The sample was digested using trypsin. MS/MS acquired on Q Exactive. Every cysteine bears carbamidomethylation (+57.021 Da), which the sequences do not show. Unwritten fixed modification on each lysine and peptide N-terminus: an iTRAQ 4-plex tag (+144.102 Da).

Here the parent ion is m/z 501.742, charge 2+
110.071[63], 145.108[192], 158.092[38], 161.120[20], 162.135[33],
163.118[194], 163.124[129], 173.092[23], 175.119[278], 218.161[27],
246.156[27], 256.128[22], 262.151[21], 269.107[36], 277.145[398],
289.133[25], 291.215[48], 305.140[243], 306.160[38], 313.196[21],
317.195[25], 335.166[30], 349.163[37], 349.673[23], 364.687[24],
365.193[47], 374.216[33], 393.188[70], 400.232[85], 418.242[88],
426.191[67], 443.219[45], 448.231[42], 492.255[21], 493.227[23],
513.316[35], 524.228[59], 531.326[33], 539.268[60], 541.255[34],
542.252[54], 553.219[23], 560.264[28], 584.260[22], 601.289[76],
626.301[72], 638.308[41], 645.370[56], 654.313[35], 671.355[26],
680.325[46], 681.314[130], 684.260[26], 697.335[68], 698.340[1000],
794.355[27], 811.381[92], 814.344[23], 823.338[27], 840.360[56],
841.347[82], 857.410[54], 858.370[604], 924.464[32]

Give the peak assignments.
175.119 y1 +R; 306.160 y2 +M; 443.219 y3 +H; 601.289 y5 +GT; 698.340 y6 +P; 349.673 y6(2+); 305.140 b1 +C; 560.264 b4 +PGT; 349.163 b5(2+) +H; 158.092 y1-NH3; 289.133 y2-NH3; 426.191 y3-NH3; 584.260 y5-NH3; 680.325 y6-H2O; 681.314 y6-NH3; 542.252 b4-H2O; 277.145 a1; 493.227 precursor-NH3(2+); 256.128 internal PGT; 269.107 internal HM; 393.188 internal PGTH; 524.228 internal PGTHM; 110.071 imm(H); 145.108 cleaved tag

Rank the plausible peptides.
CPGTHMR (98%)

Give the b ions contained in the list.
b1, b4 and b5.

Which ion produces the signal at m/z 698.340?
The annotation at m/z 698.340 is y6, which stands for the last 6 residues (PGTHMR), charge 1+.

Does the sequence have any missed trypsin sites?
Missed sites: 0.

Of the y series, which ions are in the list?
y1, y2, y3, y5 and y6.